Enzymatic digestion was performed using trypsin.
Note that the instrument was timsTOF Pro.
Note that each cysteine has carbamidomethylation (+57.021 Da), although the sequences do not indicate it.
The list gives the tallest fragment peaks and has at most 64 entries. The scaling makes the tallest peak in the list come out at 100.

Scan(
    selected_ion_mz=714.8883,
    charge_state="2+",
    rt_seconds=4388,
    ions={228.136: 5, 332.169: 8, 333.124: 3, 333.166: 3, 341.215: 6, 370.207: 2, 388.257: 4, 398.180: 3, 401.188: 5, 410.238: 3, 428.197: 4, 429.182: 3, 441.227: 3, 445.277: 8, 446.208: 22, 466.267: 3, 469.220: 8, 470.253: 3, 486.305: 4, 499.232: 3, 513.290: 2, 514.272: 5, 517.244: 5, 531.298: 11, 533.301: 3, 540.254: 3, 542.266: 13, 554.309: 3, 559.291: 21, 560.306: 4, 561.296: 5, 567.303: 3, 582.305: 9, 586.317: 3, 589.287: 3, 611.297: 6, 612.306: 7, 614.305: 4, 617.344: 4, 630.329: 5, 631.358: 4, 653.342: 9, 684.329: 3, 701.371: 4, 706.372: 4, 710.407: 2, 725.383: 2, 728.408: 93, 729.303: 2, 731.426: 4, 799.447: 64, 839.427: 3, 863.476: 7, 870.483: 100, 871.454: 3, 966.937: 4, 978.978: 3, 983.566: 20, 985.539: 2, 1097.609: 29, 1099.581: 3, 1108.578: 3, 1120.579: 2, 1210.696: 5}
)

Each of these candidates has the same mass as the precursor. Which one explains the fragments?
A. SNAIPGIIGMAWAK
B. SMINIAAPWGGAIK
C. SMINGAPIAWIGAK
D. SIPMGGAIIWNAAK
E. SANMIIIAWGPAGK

The answer is SMINIAAPWGGAIK, option B. Counting the matched b and y ions gives 0 for A, 13 for B, 6 for C, 1 for D and 3 for E.

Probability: 99%
Ions assigned: 228.136 IN internal, 370.207 NIAA internal, 388.257 y_4, 398.180 PWGG internal, 428.197 b_4-H2O, 429.182 b_4-NH3, 445.277 y_5, 446.208 b_4, 469.220 PWGGA internal, 531.298 a_5, 542.266 b_5-NH3, 559.291 b_5, 582.305 PWGGAI internal, 630.329 b_6, 631.358 y_6, 701.371 b_7, 706.372 precursor-NH3^2, 728.408 y_7, 799.447 y_8, 870.483 y_9, 983.566 y_10, 1097.609 y_11, 1210.696 y_12